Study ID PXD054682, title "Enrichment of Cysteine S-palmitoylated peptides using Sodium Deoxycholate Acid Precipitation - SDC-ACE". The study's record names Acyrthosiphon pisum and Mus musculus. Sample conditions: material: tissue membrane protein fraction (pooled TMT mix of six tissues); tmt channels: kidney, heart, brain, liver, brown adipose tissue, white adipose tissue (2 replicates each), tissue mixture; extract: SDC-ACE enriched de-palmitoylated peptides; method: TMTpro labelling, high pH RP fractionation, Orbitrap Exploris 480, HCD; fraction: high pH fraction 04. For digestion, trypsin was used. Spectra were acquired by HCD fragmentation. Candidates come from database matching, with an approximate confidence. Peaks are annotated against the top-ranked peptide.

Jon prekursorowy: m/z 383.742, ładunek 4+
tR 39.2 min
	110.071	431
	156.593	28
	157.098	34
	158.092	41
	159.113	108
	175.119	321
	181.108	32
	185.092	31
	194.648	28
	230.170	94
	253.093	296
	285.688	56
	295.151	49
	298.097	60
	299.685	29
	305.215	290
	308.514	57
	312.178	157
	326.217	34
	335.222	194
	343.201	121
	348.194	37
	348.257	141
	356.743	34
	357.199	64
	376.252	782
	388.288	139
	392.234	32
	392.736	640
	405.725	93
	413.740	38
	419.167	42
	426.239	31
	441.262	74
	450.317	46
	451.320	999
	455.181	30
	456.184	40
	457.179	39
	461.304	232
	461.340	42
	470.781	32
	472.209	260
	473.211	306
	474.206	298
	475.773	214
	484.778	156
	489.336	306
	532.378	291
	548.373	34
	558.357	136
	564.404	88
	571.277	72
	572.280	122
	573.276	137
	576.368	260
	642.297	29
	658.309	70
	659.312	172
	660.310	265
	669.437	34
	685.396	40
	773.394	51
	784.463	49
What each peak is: {"Imm-H": 110.071, "intact tag": 305.215, "b3^2+": 335.222, "b4^2+": 392.736, "b5^2+": 441.262, "y1": 451.320, "b6-H2O^2+": 475.773, "b6^2+": 484.778, "b2": 532.378, "y2": 564.404, "b3": 669.437, "int. K[TMTpro]HD": 685.396, "b4": 784.463}
Top candidate: VK[TMTpro]HDPSLK[TMTpro]
Probability correct: 99%
PTMs: a TMTpro tag on K2 and a TMTpro tag on K8
Intensity explained: 37%
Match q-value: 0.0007
Protein: Neurofascin (Nfasc, Q810U3)
Organism: Mus musculus
Observed mass: 1530.939 Da
Stretches of unproven order: V1-K2